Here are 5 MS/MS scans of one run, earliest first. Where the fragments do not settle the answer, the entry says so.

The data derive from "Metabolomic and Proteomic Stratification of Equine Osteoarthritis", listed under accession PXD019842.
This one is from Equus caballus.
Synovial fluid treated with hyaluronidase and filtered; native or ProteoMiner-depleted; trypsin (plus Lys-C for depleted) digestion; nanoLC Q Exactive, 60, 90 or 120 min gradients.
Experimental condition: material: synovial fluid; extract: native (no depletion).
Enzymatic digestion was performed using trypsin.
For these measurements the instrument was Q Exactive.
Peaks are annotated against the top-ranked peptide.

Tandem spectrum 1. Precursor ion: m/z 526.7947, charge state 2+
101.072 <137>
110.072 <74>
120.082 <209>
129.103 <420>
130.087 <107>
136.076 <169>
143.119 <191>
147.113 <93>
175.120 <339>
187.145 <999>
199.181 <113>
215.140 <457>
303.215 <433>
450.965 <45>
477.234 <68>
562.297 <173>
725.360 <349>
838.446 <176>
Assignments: 175.120 -> y1 +R, 303.215 -> y2 +K, 562.297 -> y4 +SD(+57.02), 725.360 -> y5 +Y, 838.446 -> y6 +I, 215.140 -> b2 +TL, 187.145 -> a2, 136.076 -> imm Y
Suggested sequence: TLIYSD(+57.02)KR
Confidence: 0.65
Runners-up: TLIYATNTR (prob. 0.10)
Different peptides fit this precursor.
Observed mass: 1051.575 Da

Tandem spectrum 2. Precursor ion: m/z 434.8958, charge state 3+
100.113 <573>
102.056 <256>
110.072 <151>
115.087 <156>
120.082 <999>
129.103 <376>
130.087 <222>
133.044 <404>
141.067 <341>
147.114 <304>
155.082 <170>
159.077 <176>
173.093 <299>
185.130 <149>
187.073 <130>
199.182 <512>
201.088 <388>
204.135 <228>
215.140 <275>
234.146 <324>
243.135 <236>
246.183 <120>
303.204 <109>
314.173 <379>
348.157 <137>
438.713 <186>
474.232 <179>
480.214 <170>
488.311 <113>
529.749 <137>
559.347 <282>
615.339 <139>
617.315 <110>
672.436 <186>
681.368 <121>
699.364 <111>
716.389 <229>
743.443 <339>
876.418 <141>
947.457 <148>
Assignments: 615.339 -> y4, 716.389 -> y5 +T, 876.418 -> y6 +C(+57.02), 438.713 -> y6++, 947.457 -> y7 +A, 474.232 -> y7++, 699.364 -> y5-NH3, 529.749 -> y8-H2O++, 199.182 -> a2, 314.173 -> internal LEA, 102.056 -> imm E, 110.072 -> imm H, 120.082 -> imm F, 133.044 -> imm C(cam)
Suggested sequence: LLEAC(+57.02)TFH(+57.02)RV
Confidence: 0.35
Runners-up: nothing close
Observed mass: 1301.666 Da

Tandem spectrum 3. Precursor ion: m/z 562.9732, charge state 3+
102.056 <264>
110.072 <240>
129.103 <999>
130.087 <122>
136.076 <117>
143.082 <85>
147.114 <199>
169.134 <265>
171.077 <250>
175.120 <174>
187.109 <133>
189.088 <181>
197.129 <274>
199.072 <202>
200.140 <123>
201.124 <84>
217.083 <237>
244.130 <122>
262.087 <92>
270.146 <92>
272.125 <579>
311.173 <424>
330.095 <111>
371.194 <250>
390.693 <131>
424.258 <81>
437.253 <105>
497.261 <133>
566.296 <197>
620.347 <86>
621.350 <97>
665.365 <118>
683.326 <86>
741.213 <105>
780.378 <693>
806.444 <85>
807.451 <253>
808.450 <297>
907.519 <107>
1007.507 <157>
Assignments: 175.120 -> y1 +R, 497.261 -> y4 +HGQ, 683.326 -> y6 +GE, 780.378 -> y7 +P, 390.693 -> y7++, 1007.507 -> y9 +NL, 272.125 -> b2 +(+57.02)-VD, 371.194 -> b3 +V, 129.103 -> a1, 244.130 -> a2, 169.134 -> internal PV-CO, 197.129 -> internal PV, 311.173 -> internal PVN, 424.258 -> internal LPVN, 102.056 -> imm E, 110.072 -> imm H
Suggested sequence: (+57.02)-VDVLPVNLPGEHGQR
Confidence: 0.65
Runners-up: VD(+57.02)VLPVNLPGEHGQR (prob. 0.10)
These differ only in where the modification sits.
Observed mass: 1685.898 Da

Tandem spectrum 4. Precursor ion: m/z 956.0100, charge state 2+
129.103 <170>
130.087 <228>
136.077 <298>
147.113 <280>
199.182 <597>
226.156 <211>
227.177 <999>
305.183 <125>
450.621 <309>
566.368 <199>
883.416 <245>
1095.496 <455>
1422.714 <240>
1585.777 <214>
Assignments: 147.113 -> y1 +K, 305.183 -> y3 +SA, 883.416 -> y9, 1095.496 -> y11 +PD, 1422.714 -> y14 +TIL, 1585.777 -> y15 +Y, 227.177 -> b2 +LL, 129.103 -> y1-H2O, 130.087 -> y1-NH3, 199.182 -> a2, 136.077 -> imm Y
Suggested sequence: LLVYTILPDGEVVGDSAK, carrying a sodium ion in place of a proton (+21.982 Da) at an undetermined site
Confidence: 0.40
Runners-up: nothing close
Observed mass: 1910.005 Da

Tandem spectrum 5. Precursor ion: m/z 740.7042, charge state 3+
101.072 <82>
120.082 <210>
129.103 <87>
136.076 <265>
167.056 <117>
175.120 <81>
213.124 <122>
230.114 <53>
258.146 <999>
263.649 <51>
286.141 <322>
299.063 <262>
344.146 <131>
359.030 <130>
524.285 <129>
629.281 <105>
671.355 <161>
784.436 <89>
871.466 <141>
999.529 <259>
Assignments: 175.120 -> y1 +R, 524.285 -> y4 +TFT, 671.355 -> y5 +F, 784.436 -> y6 +L, 871.466 -> y7 +S, 999.529 -> y9 +GA, 286.141 -> b3 +GDI, 629.281 -> b6 +LDD, 258.146 -> a3, 230.114 -> internal TQ, 344.146 -> internal LDD, 101.072 -> imm Q, 120.082 -> imm F, 136.076 -> imm Y
Suggested sequence: GDILDDYVTTQGASLFTFTR
Confidence: 0.90
Runners-up: nothing close
Calculated mass: 2219.0746 Da; Explained intensity: 80%; Backbone bonds with an ion: 8 of 19; Observed mass: 2219.091 Da